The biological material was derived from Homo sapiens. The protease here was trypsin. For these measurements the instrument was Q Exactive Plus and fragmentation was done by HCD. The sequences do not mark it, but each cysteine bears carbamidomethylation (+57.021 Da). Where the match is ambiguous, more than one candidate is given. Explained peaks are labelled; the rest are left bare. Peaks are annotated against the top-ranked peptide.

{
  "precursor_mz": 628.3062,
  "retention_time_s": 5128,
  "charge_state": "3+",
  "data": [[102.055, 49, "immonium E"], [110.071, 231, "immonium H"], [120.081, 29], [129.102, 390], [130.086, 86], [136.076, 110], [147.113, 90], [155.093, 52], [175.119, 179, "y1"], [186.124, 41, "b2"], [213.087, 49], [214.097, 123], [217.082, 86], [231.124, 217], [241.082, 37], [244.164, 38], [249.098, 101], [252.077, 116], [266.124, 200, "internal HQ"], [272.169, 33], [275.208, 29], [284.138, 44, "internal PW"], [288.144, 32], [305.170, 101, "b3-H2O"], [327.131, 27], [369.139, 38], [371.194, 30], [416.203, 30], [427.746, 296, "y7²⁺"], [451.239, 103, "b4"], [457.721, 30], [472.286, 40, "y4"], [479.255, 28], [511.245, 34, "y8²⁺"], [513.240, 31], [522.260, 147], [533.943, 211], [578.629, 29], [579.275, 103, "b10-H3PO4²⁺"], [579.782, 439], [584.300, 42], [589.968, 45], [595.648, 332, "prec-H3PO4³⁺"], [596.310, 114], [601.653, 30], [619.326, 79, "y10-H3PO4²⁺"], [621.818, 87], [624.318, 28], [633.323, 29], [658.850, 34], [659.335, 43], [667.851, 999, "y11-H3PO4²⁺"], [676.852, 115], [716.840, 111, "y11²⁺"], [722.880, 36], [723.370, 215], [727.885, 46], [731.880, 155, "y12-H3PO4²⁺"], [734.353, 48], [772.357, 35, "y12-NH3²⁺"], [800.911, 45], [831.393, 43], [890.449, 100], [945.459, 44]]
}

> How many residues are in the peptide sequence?
Length: 15 residues.

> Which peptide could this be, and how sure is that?
GKHQPWQS[Phospho]PERPLSR [99%]

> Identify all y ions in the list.
y1, y4, y7, y8 and y11.

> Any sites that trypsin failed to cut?
n = 1; after K2.